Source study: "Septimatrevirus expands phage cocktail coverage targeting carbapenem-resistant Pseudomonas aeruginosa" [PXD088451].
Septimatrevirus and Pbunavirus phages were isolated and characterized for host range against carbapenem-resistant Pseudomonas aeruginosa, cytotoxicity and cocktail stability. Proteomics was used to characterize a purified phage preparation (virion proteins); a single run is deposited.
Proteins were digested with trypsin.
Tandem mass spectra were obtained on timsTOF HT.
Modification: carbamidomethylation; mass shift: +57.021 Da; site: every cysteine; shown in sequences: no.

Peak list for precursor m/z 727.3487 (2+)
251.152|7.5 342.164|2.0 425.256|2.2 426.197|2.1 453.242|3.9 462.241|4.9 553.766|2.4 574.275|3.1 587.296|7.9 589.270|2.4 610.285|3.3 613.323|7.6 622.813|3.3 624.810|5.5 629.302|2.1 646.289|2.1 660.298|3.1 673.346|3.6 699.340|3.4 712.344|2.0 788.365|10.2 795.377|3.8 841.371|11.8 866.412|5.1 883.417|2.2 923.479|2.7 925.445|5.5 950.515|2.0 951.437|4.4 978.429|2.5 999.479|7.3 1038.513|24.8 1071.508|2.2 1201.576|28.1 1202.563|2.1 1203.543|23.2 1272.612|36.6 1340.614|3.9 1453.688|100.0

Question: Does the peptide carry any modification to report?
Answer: Negative.

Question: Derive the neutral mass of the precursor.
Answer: It is 1452.683 Da, since (m/z − 1.00728) × 2 gives that value.

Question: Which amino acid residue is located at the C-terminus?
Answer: Tyrosine, Y.

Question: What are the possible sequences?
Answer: LHPQHPNVDYAY - 99%

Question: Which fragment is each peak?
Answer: 841.37 (y7), 978.43 (y8), 1203.54 (y10), 1340.61 (y11), 251.15 (b2), 613.32 (b5), 923.48 (b8), 462.24 (b8²⁺), 1038.51 (b9), 1201.58 (b10), 1272.61 (b11), 453.24 (b8-H2O²⁺), 1453.69 (parent), 426.20 (internal-PNVD), 574.28 (internal-PQHPN), 660.30 (internal-PNVDYA), 673.35 (internal-PQHPNV)

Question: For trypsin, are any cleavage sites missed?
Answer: No site was missed.

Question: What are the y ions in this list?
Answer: y7, y8, y10 and y11.

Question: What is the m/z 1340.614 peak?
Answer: The ion at m/z 1340.614 is y11, corresponding to the last 11 residues (HPQHPNVDYAY), charge 1+.

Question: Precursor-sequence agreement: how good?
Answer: The computed m/z is 727.3466; the error is therefore +2.9 ppm.